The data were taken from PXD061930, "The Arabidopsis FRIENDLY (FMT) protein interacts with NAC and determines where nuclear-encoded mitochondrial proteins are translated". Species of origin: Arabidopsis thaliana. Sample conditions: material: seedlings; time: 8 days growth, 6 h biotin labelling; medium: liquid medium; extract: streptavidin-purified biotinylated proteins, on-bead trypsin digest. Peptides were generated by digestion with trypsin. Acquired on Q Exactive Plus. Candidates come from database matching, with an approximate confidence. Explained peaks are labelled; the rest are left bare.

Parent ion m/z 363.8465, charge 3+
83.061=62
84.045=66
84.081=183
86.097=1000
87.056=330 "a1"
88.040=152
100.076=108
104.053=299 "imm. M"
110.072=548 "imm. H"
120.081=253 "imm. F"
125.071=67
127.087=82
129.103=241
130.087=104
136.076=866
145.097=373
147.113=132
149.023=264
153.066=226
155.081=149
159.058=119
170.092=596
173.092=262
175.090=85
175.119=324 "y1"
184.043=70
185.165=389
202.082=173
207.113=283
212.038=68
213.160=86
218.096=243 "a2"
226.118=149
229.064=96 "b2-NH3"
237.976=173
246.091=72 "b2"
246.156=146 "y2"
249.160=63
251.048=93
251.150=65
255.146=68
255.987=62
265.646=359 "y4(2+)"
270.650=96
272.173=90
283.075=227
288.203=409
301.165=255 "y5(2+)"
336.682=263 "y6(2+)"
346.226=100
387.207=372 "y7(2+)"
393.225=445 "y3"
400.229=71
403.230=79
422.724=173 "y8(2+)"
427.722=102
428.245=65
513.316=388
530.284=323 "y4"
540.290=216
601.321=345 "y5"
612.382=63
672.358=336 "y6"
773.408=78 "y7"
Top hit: NMATAAHFAR
Certainty: 0.99
Theoretical neutral mass: 1088.5185 Da; Explained intensity: 37%; Bond coverage: 8 of 9; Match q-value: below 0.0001; Precursor neutral mass: 1088.518 Da